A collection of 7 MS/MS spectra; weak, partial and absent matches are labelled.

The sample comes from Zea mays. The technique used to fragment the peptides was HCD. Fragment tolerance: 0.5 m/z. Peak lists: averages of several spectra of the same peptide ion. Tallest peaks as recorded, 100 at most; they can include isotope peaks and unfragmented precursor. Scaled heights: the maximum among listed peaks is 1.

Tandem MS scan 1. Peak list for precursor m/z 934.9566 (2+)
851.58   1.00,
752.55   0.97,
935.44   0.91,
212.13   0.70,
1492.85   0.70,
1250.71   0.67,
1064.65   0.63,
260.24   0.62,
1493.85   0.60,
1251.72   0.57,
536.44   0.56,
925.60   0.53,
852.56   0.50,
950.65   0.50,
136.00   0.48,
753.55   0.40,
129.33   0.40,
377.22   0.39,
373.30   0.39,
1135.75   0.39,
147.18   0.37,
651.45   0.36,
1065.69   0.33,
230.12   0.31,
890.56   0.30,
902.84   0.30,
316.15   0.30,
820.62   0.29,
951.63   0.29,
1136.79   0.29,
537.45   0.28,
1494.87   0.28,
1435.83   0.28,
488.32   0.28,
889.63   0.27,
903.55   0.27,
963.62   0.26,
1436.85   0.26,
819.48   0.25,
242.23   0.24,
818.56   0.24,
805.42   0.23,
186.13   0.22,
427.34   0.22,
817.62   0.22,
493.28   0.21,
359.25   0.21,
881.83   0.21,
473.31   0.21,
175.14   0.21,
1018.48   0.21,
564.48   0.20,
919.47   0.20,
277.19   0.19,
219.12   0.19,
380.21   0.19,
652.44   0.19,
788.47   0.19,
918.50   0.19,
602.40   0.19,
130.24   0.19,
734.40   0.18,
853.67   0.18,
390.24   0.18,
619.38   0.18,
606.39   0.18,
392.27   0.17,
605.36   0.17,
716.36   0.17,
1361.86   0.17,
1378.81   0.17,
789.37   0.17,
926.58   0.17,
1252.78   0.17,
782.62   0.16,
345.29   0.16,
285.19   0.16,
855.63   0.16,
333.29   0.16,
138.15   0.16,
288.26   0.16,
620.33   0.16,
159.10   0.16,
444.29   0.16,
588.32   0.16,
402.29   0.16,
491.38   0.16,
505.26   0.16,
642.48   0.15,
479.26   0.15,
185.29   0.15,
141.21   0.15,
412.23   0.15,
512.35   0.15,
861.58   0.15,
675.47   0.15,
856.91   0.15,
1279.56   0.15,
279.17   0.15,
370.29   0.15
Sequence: ASAM[+15.9949]GGQDANVVTDYILK
Conf.: 99%
What each peak is:
  851.58 y(7)
  752.55 y(6)
  212.13 b(3)-H2O
  1492.85 y(14)
  1250.71 y(11)
  1064.65 y(9)
  260.24 y(2)
  1493.85 y(14) iso1
  1251.72 y(11) iso1
  536.44 y(4)
  852.56 y(7) iso1
  950.65 y(8)
  136.00 imm. Y
  753.55 y(6) iso1
  377.22 b(4)
  373.30 y(3)
  1135.75 y(10)
  147.18 y(1)
  651.45 y(5)
  1065.69 y(9) iso1
  230.12 b(3)
  820.62 y(15)++
  951.63 y(8) iso1
  1136.79 y(10) iso1
  1435.83 y(13)
  1436.85 y(13) iso1
  242.23 y(2)-H2O
  805.42 b(9)
  359.25 b(4)-H2O
  473.31 b(6)-H2O
  1018.48 b(11)
  919.47 b(10)
  652.44 y(5) iso1
  734.40 b(8)
  619.38 b(7)
  716.36 b(8)-H2O
  1378.81 y(12)
  159.10 b(2)
  491.38 b(6)
  141.21 b(2)-H2O

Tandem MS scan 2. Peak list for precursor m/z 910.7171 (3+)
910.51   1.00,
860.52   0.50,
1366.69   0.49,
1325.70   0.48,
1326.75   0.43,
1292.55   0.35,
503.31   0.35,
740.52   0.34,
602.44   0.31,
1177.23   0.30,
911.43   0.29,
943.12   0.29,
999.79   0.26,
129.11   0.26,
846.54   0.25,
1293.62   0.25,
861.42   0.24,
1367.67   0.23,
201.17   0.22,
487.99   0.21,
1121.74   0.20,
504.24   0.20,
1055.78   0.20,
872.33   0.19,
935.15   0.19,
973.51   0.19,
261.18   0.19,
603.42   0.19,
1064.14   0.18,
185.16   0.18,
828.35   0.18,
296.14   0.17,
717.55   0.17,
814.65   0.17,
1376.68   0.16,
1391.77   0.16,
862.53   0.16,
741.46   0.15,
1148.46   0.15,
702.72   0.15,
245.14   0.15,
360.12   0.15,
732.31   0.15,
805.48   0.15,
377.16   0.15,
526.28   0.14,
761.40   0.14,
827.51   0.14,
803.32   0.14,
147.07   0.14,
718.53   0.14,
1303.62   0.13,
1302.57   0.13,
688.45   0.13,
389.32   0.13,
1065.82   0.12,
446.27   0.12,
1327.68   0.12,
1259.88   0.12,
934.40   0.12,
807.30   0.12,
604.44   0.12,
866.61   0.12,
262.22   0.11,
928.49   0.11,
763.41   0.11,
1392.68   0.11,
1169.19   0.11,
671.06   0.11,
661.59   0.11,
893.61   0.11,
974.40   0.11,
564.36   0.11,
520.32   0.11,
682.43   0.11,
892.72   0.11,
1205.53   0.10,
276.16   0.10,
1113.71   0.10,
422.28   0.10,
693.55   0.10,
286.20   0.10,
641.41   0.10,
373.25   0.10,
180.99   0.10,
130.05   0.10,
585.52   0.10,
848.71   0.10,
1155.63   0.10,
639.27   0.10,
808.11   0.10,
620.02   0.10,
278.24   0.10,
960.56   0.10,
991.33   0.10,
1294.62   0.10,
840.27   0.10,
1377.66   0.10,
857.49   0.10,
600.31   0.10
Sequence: DPM[+15.9949]QDELGN[+0.9840]QGHVSMNNEDVGGQNK
Conf.: 70%
Next best: DPM[+15.9949]QDELGNQ[+0.9840]GHVSMNNEDVGGQNK (20%)
What each peak is for the leading candidate:
  1292.55 y(12) or b(24)++
  503.31 y(5)
  602.44 y(6)
  943.12 b(17)++
  999.79 y(19)++
  129.11 y(1)-H2O
  846.54 y(8)
  261.18 y(2)
  185.16 a(2)
  828.35 b(7)-NH3 or y(8)-H2O
  717.55 y(7)
  1391.77 y(13)
  360.12 b(3)
  732.31 b(6)
  147.07 y(1)
  389.32 y(3)
  446.27 y(4)
  1259.88 y(23)++
  763.41 b(14)++
  1392.68 y(13) iso1
  1205.53 y(11)
  960.56 y(9)
  840.27 y(23)+++
  857.49 y(16)++

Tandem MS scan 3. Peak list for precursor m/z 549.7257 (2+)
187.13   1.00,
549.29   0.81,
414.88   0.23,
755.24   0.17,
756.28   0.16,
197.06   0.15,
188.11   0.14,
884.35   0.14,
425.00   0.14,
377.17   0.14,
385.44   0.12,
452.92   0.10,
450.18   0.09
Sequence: DVEM[+15.9949]EGM[+15.9949]AGK
Conf.: 60%
Next best: none of these (40%)
What each peak is:
  187.13 a(2)
  755.24 y(7)
  197.06 b(2)-H2O
  884.35 y(8)

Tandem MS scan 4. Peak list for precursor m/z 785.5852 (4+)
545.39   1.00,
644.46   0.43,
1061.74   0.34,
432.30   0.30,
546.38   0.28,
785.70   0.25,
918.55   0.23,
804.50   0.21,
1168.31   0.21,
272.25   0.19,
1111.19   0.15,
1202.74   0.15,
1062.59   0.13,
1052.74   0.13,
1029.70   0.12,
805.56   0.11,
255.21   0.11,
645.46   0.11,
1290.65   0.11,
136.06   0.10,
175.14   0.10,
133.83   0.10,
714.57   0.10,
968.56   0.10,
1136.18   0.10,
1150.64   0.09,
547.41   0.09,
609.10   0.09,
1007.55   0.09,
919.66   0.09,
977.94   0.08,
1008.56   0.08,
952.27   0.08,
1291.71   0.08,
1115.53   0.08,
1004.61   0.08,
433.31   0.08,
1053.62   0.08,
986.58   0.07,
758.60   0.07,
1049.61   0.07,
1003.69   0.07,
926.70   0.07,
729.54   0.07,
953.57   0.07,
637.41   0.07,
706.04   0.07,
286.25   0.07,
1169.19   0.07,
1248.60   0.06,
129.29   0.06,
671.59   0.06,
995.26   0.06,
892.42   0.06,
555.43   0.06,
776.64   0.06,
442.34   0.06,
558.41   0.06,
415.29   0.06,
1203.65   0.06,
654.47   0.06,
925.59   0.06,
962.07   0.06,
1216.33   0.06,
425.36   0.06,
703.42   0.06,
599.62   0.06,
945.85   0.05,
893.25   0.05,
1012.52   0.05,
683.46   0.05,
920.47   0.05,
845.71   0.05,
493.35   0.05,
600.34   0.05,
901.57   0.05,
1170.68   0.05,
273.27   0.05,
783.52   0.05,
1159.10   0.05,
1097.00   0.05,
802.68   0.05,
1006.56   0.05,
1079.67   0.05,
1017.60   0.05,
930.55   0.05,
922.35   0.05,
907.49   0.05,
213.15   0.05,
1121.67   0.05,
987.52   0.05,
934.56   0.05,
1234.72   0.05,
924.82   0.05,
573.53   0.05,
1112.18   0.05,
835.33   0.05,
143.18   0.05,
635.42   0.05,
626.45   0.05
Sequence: DGLM[+15.9949]ATHDEETAN[+0.9840]YFHGTDVNC[+57.0215]VLC[+57.0215]PR
Conf.: 95%
What each peak is:
  545.39 y(4)
  644.46 y(5)
  1061.74 b(19)++
  432.30 y(3)
  546.38 y(4) iso1
  918.55 y(7)
  804.50 y(6)
  272.25 y(2)
  805.56 y(6) iso1
  255.21 y(2)-NH3
  645.46 y(5) iso1
  1290.65 y(11)
  136.06 imm. Y
  175.14 y(1)
  714.57 y(12)++
  968.56 b(9)-H2O
  609.10 b(11)++
  919.66 y(7) iso1
  952.27 y(24)+++
  1291.71 y(11) iso1
  1115.53 b(10)
  986.58 b(9)
  286.25 b(3)
  1248.60 b(22)++
  925.59 b(16)++
  783.52 b(14)++
  1017.60 y(8)
  987.52 b(9) iso1
  626.45 y(5)-H2O

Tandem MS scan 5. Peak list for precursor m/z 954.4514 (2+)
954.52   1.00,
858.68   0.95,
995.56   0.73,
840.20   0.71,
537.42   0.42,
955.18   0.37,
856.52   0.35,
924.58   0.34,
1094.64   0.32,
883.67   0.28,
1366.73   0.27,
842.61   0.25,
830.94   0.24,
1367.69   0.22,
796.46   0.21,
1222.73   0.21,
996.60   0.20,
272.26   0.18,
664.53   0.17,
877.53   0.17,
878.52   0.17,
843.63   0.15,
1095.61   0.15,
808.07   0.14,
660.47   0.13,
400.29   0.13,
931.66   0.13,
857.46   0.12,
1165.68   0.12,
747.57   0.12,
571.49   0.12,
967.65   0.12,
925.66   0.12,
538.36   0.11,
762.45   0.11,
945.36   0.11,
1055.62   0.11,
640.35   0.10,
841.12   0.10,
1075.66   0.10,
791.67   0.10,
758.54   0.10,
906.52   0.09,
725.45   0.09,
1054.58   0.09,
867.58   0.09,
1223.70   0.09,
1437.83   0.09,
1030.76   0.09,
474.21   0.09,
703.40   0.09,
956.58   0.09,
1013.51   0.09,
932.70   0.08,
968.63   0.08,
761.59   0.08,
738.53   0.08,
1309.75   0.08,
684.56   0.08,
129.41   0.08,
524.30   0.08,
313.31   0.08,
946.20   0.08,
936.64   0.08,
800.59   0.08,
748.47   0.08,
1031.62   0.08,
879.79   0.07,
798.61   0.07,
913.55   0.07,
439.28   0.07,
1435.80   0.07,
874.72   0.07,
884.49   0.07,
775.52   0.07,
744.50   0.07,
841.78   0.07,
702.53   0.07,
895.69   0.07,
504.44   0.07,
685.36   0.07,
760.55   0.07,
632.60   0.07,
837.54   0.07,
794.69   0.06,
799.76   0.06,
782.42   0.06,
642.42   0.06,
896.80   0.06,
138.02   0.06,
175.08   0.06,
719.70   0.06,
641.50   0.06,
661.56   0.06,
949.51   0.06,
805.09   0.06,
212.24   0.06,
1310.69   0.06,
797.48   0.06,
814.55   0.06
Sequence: AASPSGAGSGAVAGAGSDHGAPR
Conf.: 99%
What each peak is:
  858.68 b(22)-H2O++
  995.56 y(11)
  840.20 y(20)++
  537.42 y(5)
  924.58 y(10)
  1094.64 y(12)
  883.67 y(21)++
  1366.73 y(16)
  1367.69 y(16) iso1
  796.46 y(8)
  1222.73 y(14)
  996.60 y(11) iso1
  272.26 y(2)
  1095.61 y(12) iso1
  400.29 y(4)
  1165.68 y(13)
  925.66 y(10) iso1
  538.36 y(5) iso1
  791.67 y(19)++
  906.52 y(10)-H2O
  725.45 b(10)-H2O
  867.58 y(9)
  1223.70 y(14) iso1
  1437.83 y(17)
  956.58 a(13)
  1309.75 y(15)
  524.30 b(7)-H2O
  913.55 b(12)
  782.42 y(19)-H2O++
  175.08 y(1)
  212.24 b(3)-H2O
  1310.69 y(15) iso1
  814.55 b(11)

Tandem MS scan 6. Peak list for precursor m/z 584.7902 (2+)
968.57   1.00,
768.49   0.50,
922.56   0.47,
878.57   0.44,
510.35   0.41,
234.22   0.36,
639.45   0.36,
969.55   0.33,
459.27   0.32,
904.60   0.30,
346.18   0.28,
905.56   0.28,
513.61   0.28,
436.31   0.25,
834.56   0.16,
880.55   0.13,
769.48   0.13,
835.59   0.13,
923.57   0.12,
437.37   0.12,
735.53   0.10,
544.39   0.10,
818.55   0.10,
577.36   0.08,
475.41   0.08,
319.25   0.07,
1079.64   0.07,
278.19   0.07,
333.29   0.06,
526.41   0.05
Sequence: AELSEELYSK
Conf.: 99%
What each peak is:
  968.57 y(8)
  768.49 y(6)
  510.35 y(4)
  234.22 y(2)
  639.45 y(5)
  969.55 y(8) iso1
  769.48 y(6) iso1
  1079.64 y(9)-H2O

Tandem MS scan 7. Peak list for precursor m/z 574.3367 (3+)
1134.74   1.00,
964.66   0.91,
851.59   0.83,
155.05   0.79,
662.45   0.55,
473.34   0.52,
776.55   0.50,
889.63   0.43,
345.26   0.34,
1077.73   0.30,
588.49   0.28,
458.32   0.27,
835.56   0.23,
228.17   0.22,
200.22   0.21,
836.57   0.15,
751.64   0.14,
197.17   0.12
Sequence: AEVSSIGLIQHINLVK
Conf.: 90%
What each peak is:
  1134.74 y(10)
  964.66 y(8)
  851.59 y(7)
  473.34 y(4)
  1077.73 y(9)
  228.17 y(2)-H2O or y(4)-H2O++